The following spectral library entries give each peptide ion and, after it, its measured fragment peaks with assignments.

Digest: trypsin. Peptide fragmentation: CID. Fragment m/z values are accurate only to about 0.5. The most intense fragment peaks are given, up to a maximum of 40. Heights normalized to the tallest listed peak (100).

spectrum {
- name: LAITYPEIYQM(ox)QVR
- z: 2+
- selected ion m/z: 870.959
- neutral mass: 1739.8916
Product m/z	RelativeIntensity	annotation
360.42	3
378.25	3
431.27	10
432.36	2
449.27	7
499.26	3
534.33	4	a5
544.30	10	b5-H2O
545.33	2
549.28	3	y4
562.31	9	b5
590.56	17	y9++
672.13	11	y10++
677.32	9	y5
686.16	14
722.62	7	y11++
776.48	11
777.49	4
778.88	6	y12++
779.49	3
883.59	2	b8-H2O
941.68	4
953.58	4	y7
954.51	2	y7 isotope
1082.56	2	y8
1101.74	6
1102.67	2
1115.67	2
1179.66	100	y9
1180.66	49	y9 isotope
1181.68	11
1202.74	4
1203.73	2
1342.74	6	y10
1343.75	4	y10 isotope
1370.84	12
1371.84	5
1443.76	5	y11
1444.73	2	y11 isotope
1567.88	2
}
Est. probability: 99%

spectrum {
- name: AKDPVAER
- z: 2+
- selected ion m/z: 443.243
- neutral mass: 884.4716
Product m/z	RelativeIntensity	annotation
129.12	6
139.10	1
155.16	2
175.13	3	y1
183.21	1
199.12	2
200.15	16	b2
226.17	2
243.19	2
244.20	2
272.25	8
273.24	1
280.27	2
286.36	2
290.20	2
291.22	1
297.30	6	b3-H2O
298.19	2
315.28	28	b3
316.32	3
365.02	1
474.32	3	y4
480.32	4
481.35	4
482.31	1
511.36	2
571.36	100	y5
572.33	21	y5 isotope
573.05	2
593.43	2
594.42	2
595.42	1
612.33	1
664.50	2
665.47	5
666.44	2
668.43	1
686.43	77	y6
687.43	21	y6 isotope
711.38	2
}
Est. probability: 99%

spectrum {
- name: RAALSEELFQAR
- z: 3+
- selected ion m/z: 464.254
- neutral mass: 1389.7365
Product m/z	RelativeIntensity	annotation
246.26	11	y2
261.28	11	y4++
283.25	7
305.74	5	b6-H2O++
311.30	4
317.84	15	y5++
370.50	4
373.49	5
374.36	29	y3
375.36	5	y3 isotope
379.40	25	b7++
380.43	4
382.35	4	y6++
384.38	8	a4
481.40	5
495.48	4
499.35	9	b5
500.41	5
504.38	3	y4-NH3
509.43	24	b9++
521.32	100	y4
522.31	18	y4 isotope
564.85	3
573.52	17	b10++ or y10-H2O++
594.49	3
600.27	4
609.08	11	b11++ or y11-H2O++
615.44	3
618.43	15
628.41	12	b6
634.42	16	y5
635.38	4	y5 isotope
721.41	3
728.55	4
739.54	3
757.46	50	b7
758.43	13	b7 isotope
763.47	6	y6
870.55	14	b8
871.54	4	b8 isotope
}
Est. probability: 99%

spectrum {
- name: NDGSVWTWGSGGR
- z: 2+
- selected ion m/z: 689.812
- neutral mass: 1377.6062
Product m/z	RelativeIntensity	annotation
230.14	4	b2
338.30	4
356.28	15	b4-H2O
374.20	8	b4
376.31	5	y4
410.30	4
433.31	32	y5
434.29	4	y5 isotope
437.35	4
438.29	7
455.21	22	b5-H2O
456.22	7
473.31	5	b5
539.42	4
596.33	6
602.37	6	y6-NH3
619.35	9	y6
720.40	60	y7
721.45	15	y7 isotope
725.42	6
726.47	5
742.49	6	b7-H2O
743.38	7	b7-NH3
760.41	6	b7
797.40	4
848.78	35
849.59	6
888.48	8	y8-H2O
889.62	4	y8-H2O isotope
906.49	100	y8
907.47	36	y8 isotope
910.50	4
911.46	6
928.48	5	b8-H2O
929.46	6	b8-NH3
946.39	6	b8
1005.55	22	y9
1006.52	9	y9 isotope
1092.60	5	y10
1149.60	10	y11
}
Est. probability: 99%